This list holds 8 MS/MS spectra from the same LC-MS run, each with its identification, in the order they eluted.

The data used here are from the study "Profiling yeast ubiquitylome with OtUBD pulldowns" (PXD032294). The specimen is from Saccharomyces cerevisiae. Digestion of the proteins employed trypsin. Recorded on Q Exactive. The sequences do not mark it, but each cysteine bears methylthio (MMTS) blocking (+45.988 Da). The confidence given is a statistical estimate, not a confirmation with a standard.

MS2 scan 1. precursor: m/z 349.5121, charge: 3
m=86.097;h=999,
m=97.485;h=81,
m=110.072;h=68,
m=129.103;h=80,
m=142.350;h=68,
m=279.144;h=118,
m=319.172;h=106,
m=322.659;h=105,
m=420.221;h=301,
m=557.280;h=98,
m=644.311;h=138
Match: LSTTSHTSGR 90%
Peak annotations: immonium L/I 86.097; immonium H 110.072; y5(2+) 279.144; y3 319.172; y6(2+) 322.659; y4 420.221; y5 557.280; y6 644.311

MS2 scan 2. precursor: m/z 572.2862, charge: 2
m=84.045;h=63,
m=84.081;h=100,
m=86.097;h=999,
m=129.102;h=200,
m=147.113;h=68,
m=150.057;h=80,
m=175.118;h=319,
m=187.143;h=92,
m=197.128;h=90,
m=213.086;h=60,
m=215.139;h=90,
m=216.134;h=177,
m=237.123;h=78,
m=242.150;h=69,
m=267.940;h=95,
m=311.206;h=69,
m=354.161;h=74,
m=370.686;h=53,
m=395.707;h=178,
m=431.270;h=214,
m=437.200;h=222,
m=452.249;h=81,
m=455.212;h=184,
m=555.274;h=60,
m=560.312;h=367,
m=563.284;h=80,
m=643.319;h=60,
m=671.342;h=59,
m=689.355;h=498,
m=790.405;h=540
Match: [Gln->pyro-Glu]-QELTEEQKR 99%
Peak annotations: a1 84.045; immonium K-NH3 84.081; immonium L/I 86.097; y1 175.118; int LT-CO 187.143; int LT-H2O 197.128; a2 213.086; int LT 215.139; b3 354.161; y6(2+) 395.707; y3 431.270; b4-H2O 437.200; y7(2+) 452.249; b4 455.212; y4 560.312; prec-H2O(2+) 563.284; y5-H2O 671.342; y5 689.355; y6 790.405

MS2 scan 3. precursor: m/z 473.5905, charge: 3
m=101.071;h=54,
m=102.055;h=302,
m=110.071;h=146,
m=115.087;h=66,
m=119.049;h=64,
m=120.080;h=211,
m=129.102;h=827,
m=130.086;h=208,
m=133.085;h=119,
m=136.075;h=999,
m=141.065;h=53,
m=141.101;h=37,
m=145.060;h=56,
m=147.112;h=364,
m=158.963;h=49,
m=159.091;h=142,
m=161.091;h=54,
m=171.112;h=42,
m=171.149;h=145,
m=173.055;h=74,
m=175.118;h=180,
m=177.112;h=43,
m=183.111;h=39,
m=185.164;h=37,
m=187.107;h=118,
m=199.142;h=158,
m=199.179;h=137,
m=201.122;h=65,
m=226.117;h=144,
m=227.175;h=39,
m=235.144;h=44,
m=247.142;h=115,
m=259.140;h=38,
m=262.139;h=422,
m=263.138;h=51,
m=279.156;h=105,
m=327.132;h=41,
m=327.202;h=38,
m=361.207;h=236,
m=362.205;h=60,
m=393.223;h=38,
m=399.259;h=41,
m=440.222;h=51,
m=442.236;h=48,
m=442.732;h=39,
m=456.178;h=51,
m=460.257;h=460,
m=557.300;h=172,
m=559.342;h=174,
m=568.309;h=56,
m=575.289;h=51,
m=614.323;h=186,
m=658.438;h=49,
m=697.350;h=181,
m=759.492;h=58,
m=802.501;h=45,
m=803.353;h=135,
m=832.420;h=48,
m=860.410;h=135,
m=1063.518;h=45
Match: KIYYEYVVVDK 99%
Peak annotations: immonium E 102.055; y1-H2O 129.102; y1-NH3 130.086; immonium Y 136.075; y1 147.112; y2 262.139; y3 361.207; int YVV 362.205; y5 559.342; b4 568.309; b5 697.350; a6 832.420; b6 860.410

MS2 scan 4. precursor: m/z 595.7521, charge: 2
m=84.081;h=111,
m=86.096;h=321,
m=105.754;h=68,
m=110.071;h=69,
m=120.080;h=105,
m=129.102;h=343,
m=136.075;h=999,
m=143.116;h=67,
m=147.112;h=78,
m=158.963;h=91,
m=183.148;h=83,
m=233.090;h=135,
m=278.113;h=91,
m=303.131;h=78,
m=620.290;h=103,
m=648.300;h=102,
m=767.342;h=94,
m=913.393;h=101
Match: YNCVQEFNK 90%
Peak annotations: immonium K-NH3 84.081; immonium F 120.080; y1-H2O 129.102; immonium Y 136.075; y1 147.112; b2 278.113; y5-NH3 648.300; y7 913.393

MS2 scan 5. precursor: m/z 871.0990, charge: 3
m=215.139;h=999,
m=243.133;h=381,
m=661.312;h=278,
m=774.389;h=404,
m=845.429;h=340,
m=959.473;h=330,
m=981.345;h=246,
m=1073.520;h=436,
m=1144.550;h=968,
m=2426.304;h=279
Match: EIVSSHESKEDIIANNAIEEIDR 90%
Peak annotations: a2 215.139; b2 243.133; y5 661.312; y6 774.389; y7 845.429; y8 959.473; y9 1073.520; y10 1144.550

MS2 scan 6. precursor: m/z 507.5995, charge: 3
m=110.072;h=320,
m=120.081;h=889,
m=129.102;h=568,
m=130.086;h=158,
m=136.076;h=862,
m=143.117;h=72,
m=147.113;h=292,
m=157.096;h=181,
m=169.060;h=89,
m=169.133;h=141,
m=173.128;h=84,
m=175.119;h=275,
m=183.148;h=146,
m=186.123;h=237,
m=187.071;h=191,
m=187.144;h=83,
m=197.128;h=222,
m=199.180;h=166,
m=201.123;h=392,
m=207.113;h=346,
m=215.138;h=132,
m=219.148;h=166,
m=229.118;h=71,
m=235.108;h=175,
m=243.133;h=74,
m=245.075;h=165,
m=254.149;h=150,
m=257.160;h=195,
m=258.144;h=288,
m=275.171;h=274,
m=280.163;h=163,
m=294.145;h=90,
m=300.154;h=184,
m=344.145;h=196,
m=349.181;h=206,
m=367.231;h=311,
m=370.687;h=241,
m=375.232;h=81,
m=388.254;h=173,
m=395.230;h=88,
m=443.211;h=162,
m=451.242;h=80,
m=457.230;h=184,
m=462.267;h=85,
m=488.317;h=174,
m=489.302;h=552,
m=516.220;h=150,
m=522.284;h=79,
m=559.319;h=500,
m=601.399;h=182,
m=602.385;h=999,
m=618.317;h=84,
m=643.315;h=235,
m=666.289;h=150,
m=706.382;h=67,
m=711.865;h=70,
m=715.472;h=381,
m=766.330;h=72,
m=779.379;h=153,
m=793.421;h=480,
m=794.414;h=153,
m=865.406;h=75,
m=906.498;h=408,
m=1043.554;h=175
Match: VGSAYHLSFPISSR 99%
Peak annotations: immonium H 110.072; immonium F 120.081; a2 129.102; immonium Y 136.076; b2 157.096; y1 175.119; y5(2+) 280.163; y3 349.181; y4 462.267; y9(2+) 522.284; y5 559.319; y6 706.382; y7 793.421; y8 906.498; y9 1043.554

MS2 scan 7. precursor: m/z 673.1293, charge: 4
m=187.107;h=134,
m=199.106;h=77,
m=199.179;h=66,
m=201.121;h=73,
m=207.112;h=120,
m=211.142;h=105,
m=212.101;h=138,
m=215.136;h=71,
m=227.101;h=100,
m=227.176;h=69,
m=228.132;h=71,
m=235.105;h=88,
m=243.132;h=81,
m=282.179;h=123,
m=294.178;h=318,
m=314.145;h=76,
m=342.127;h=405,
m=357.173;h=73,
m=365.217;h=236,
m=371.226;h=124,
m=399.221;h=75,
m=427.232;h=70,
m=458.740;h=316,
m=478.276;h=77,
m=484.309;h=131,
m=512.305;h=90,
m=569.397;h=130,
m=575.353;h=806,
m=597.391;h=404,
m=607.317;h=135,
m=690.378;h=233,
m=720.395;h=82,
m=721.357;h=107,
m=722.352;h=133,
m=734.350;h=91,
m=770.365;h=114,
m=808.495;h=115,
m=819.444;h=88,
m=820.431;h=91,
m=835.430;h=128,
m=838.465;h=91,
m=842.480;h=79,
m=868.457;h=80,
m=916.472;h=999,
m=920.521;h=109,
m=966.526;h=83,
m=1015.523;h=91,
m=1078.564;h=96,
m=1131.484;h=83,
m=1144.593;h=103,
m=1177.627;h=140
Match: LKELLPNFLIVHQEVPEDPIAFK 99%
Peak annotations: int PE-CO 199.106; int LL-CO 199.179; int LP 211.142; int PN 212.101; int EL-CO 215.136; int PE 227.101; int LL 227.176; int EL 243.132; int PIA 282.179; y2 294.178; int PED 342.127; int QEV 357.173; y3 365.217; b3 371.226; y8(2+) 458.740; b8(2+) 478.276; b4 484.309; a5 569.397; y5 575.353; b5 597.391; y6 690.378; b7 808.495; y8 916.472; y9 1015.523; y10 1144.593

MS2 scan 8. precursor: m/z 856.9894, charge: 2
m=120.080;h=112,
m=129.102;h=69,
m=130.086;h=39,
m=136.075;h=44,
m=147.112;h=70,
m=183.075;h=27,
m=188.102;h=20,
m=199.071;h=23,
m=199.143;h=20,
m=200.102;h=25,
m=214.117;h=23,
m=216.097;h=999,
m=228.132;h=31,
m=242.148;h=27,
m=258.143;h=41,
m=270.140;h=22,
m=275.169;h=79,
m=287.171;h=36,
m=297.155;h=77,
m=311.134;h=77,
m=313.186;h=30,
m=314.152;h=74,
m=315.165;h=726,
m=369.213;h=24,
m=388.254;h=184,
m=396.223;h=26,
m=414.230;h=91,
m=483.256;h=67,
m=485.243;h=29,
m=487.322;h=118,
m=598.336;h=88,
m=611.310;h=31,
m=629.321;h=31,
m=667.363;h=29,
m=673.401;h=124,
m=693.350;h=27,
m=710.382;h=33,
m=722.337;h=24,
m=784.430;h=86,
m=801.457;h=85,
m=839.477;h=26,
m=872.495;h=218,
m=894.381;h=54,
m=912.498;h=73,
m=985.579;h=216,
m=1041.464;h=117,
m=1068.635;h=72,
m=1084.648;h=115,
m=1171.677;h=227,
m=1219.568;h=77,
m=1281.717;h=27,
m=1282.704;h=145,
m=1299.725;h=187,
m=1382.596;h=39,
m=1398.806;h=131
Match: TNVVQSVLAQWVLQK 99%
Peak annotations: y1-H2O 129.102; y1-NH3 130.086; y1 147.112; a2 188.102; b2-NH3 199.071; int VV 199.143; int AQ 200.102; int NV 214.117; b2 216.097; int VQ 228.132; int LQ 242.148; y2-NH3 258.143; y2 275.169; a3 287.171; b3-H2O 297.155; int NVV 313.186; b3 315.165; y3 388.254; b4-H2O 396.223; b4 414.230; y4 487.322; b6-H2O 611.310; b6 629.321; y5 673.401; b7-H2O 710.382; y6-NH3 784.430; y6 801.457; y7 872.495; y8 985.579; y9 1084.648; y10 1171.677; y11-H2O 1281.717; y11-NH3 1282.704; y11 1299.725; y12 1398.806